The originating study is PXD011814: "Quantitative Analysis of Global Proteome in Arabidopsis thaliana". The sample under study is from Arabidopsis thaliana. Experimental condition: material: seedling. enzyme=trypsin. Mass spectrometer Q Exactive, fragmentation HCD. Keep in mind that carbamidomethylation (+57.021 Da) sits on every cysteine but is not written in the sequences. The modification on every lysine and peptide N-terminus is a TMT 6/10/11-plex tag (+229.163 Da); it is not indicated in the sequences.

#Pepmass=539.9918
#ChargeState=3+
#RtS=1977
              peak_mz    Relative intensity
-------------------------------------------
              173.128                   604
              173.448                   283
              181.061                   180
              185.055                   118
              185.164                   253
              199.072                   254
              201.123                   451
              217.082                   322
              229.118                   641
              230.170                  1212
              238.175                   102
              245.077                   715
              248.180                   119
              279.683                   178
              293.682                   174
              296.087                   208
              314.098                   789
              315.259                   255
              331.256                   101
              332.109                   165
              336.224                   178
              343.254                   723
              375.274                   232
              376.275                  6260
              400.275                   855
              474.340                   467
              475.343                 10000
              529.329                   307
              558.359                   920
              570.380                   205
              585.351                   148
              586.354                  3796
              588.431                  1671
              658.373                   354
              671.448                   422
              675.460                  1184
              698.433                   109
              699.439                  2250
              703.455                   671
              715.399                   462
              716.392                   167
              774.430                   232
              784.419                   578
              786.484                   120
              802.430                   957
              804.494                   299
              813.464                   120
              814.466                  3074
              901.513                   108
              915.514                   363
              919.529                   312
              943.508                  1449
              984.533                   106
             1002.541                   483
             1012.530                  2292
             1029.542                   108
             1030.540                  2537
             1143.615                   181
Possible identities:
#1 LGWIDESIVK | almost certain
Cleavages seen: 9 of 9
Neutral mass: 1616.954 Da
Residues the ladder does not order: none
Peaks accounted for:
173.128,int. SI-CO
199.072,int. ES-H2O
201.123,int. SI
217.082,int. ES
229.118,int. ID
230.170,whole tag
238.175,y2++
245.077,int. DE
314.098,int. DES-H2O
315.259,a1+
332.109,int. DES
343.254,b1+
376.275,y1+
400.275,b2+
475.343,y2+
558.359,a3+
586.354,b3+
588.431,y3+
671.448,a4+
675.460,y4+
699.439,b4+
804.494,y5+
814.466,b5+
901.513,y6-H2O+
915.514,a6+
919.529,y6+
943.508,b6+
1002.541,a7+
1012.530,b7-H2O+
1030.540,b7+
1143.615,b8+